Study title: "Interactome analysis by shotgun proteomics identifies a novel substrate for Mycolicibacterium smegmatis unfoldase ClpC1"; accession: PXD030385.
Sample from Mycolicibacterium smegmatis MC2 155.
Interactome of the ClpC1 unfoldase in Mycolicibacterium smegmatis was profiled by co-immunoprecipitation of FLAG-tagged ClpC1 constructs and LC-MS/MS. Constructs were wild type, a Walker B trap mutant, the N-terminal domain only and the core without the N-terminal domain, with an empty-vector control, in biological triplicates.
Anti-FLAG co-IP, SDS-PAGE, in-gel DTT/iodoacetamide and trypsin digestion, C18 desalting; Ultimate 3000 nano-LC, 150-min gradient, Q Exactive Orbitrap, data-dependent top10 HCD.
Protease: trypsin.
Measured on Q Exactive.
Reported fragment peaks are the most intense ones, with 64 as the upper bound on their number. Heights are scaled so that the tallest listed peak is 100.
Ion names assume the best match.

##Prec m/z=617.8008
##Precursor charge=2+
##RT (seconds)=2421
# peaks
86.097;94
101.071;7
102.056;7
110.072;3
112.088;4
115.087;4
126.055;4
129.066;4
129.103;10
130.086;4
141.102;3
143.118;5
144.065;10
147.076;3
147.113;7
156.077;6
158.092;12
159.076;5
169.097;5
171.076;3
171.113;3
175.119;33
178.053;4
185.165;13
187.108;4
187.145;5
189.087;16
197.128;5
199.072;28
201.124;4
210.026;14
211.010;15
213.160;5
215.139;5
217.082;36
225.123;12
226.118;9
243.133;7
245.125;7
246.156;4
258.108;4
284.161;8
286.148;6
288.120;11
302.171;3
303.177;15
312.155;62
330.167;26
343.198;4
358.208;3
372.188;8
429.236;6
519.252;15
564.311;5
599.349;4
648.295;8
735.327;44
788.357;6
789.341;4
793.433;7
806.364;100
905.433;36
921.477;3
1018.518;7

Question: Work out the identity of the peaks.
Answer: 175.119 [y1 +R] | 246.156 [y2 +A] | 303.177 [y3 +G] | 519.252 [y5 +SE] | 648.295 [y6 +E] | 735.327 [y7 +S] | 806.364 [y8 +A] | 905.433 [y9 +V] | 1018.518 [y10 +L] | 217.082 [b2 +DT] | 330.167 [b3 +L] | 429.236 [b4 +V] | 158.092 [y1-NH3] | 286.148 [y3-NH3] | 788.357 [y8-H2O] | 789.341 [y8-NH3] | 199.072 [b2-H2O] | 312.155 [b3-H2O] | 189.087 [a2] | 302.171 [a3] | 101.071 [int. GA-CO] | 129.066 [int. GA] | 143.118 [int. VA-CO] | 159.076 [int. AS] | 171.113 [int. VA] | 185.165 [int. LV-CO] | 187.145 [int. TL-CO] | 197.128 [int. TL-H2O] | 213.160 [int. LV] | 215.139 [int. TL] | 258.108 [int. EGA] | 288.120 [int. ASE] | 86.097 [imm(L/I)] | 102.056 [imm(E)] | 112.088 [imm(R-NH3)]

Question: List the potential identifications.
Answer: DTLVASESEGAR
ID confidence: near certain, 99%

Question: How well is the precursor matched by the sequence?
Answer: Against the calculated m/z of 617.7991, the error is +2.7 ppm.

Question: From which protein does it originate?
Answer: Amine oxidase (MSMEG_2526, A0QVC5), residues 495 to 506; it is shared, with other genes numbering 1.